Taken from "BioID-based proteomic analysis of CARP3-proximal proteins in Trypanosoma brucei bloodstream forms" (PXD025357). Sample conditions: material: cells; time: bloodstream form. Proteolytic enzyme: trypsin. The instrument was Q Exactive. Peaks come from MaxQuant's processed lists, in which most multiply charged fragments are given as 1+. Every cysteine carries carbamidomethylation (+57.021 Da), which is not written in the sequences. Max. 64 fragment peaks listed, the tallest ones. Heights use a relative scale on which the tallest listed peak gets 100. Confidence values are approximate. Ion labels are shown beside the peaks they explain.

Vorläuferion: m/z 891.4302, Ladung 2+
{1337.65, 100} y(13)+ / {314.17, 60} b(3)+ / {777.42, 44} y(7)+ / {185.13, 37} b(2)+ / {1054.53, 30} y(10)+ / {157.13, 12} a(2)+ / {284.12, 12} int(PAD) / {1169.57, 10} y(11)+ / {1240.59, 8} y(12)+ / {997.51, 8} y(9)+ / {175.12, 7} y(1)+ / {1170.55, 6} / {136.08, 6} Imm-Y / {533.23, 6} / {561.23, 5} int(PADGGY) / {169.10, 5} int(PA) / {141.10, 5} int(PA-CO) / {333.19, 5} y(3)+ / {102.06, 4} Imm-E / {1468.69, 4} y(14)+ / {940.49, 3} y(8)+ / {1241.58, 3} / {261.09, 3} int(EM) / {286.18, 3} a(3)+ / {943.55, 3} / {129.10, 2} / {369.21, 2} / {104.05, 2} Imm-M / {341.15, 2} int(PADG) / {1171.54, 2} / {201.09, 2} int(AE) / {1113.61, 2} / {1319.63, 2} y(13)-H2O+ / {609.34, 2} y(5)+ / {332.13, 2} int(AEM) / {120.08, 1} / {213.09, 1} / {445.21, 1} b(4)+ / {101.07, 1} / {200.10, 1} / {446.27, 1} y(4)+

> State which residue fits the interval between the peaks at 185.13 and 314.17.
gap=129.04; residue=glutamate (E); residue mass=129.04

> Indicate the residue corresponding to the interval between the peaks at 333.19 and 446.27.
gap=113.08; residue=leucine or isoleucine (L/I); residue mass=113.08

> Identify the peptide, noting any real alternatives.
LAEMPADGGYPAYLSAR (confidence 0.99)